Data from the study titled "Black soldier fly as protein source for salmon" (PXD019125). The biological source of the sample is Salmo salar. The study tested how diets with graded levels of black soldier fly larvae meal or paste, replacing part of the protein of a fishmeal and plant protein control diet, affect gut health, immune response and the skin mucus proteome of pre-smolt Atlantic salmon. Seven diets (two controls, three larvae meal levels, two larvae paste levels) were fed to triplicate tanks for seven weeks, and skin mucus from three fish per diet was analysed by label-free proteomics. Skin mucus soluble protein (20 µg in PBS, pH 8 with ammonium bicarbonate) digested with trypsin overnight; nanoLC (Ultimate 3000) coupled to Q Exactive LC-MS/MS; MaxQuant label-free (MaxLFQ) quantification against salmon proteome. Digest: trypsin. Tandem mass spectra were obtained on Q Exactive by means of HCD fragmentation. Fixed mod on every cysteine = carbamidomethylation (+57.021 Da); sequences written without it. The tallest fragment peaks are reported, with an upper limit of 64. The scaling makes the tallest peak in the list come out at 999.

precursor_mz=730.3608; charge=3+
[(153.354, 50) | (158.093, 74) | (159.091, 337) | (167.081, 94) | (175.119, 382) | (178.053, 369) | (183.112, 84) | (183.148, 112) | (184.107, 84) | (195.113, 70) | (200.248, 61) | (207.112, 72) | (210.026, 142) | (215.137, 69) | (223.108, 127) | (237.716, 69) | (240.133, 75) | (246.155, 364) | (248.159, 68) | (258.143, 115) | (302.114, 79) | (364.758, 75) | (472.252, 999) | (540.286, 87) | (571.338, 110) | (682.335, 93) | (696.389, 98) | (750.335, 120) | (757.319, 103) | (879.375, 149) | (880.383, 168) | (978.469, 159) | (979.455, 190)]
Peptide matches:
- YSFDKTLVKEVEYDPEAR (confidence 90%)
PTMs: none
Formula: C99H149N23O33
Share of listed intensity explained: 50%
Backbone bonds with an ion: 6 of 17
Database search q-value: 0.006
Organism: Salmo salar
Order not shown by the fragments: Y1-E10, Y13-D14, P15-E16
Peak annotations:
[(153.354, 50) (n/a) | (158.093, 74) (y1-17) | (159.091, 337) (n/a) | (167.081, 94) (n/a) | (175.119, 382) (y1) | (178.053, 369) (n/a) | (183.112, 84) (n/a) | (183.148, 112) (n/a) | (184.107, 84) (n/a) | (195.113, 70) (n/a) | (200.248, 61) (n/a) | (207.112, 72) (n/a) | (210.026, 142) (n/a) | (215.137, 69) (int. TL) | (223.108, 127) (a2) | (237.716, 69) (n/a) | (240.133, 75) (int. KE-18) | (246.155, 364) (y2) | (248.159, 68) (n/a) | (258.143, 115) (int. KE) | (302.114, 79) (n/a) | (364.758, 75) (n/a) | (472.252, 999) (y4) | (540.286, 87) (n/a) | (571.338, 110) (n/a) | (682.335, 93) (n/a) | (696.389, 98) (n/a) | (750.335, 120) (y6) | (757.319, 103) (n/a) | (879.375, 149) (y7) | (880.383, 168) (n/a) | (978.469, 159) (y8) | (979.455, 190) (n/a)]